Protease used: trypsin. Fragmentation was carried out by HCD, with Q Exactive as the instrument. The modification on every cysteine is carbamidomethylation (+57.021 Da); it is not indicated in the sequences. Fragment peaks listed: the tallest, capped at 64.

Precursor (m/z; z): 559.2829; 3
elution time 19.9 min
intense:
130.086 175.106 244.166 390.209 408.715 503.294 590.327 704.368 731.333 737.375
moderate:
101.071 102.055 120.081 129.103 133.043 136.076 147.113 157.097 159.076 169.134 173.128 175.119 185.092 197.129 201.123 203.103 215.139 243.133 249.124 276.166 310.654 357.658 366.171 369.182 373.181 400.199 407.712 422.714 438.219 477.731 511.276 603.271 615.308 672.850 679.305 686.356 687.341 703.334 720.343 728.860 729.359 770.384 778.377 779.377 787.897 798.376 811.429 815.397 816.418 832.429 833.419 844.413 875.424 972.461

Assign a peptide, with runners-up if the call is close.
TTERDQLQNSLNTR
Match confidence: 99%
Could also be: none in contention

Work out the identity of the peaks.
101.071 [immonium Q] | 102.055 [immonium E] | 173.128 [internal SL-CO] | 175.106 [a2+] | 175.119 [y1+] | 185.092 [b2-H2O+] | 201.123 [internal SL] | 203.103 [b2+] | 276.166 [y2+] | 357.658 [b6-NH3++] | 366.171 [b6++] | 373.181 [y3-NH3+] | 390.209 [y3+] | 407.712 [y7-H2O++] | 422.714 [b7++] | 477.731 [b8-H2O++] | 503.294 [y4+] | 590.327 [y5+] | 603.271 [b5+] | 672.850 [y11++] | 686.356 [y6-H2O+] | 687.341 [y6-NH3+] | 703.334 [a6+] | 704.368 [y6+] | 728.860 [y12-NH3++] | 729.359 [y12-NH3++ isotope] | 731.333 [b6+] | 737.375 [y12++] | 779.377 [y13-NH3++] | 787.897 [y13++] | 815.397 [y7-NH3+] | 816.418 [a7+] | 832.429 [y7+] | 844.413 [b7+] | 972.461 [b8+]

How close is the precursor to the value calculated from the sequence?
The m/z should be 559.2835 in theory, so the error is -1.0 ppm.

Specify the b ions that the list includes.
b2, b5, b6, b7 and b8.